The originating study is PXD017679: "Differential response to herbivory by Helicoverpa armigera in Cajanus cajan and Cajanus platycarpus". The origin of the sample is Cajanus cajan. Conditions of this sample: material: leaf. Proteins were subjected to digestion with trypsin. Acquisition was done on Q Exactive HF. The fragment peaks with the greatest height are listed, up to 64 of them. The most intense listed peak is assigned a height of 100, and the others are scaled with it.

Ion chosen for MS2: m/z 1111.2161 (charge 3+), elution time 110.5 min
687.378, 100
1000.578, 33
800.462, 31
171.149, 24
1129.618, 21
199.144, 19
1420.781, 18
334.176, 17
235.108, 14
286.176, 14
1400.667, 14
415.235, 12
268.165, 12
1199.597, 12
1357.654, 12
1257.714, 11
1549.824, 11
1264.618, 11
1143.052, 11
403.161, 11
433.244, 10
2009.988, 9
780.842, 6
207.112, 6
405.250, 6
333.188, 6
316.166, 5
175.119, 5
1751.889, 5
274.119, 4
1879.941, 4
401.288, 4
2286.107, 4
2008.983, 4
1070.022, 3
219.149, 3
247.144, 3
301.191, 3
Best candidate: VVSFVSWELFEEQSDEYKESILPASVSAR (prob. 0.99)
Theoretical neutral mass: 3330.6296 Da
Source protein: transketolase (KK1_031309, A0A151RWZ7)
Protein positions: 662-690
Neutral mass: 3330.626 Da
Assignments: 687.378 y7 | 1000.578 y10 | 800.462 y8 | 171.149 a2 | 1129.618 y11 | 199.144 b2 | 1420.781 y13 | 334.176 int. VSF | 235.108 int. SF | 286.176 b3 | 1400.667 y24++ | 415.235 b4-H2O | 268.165 b3-H2O | 1199.597 y21++ | 1257.714 y12 | 1549.824 y14 | 1143.052 y20++ | 403.161 int. SWE | 433.244 b4 | 207.112 int. SF-CO | 405.250 a4 | 333.188 y3 | 316.166 int. VSF-H2O | 175.119 y1 | 1751.889 y16 | 274.119 int. SW | 1879.941 y17 | 2008.983 y18 | 219.149 int. FV-CO | 247.144 int. FV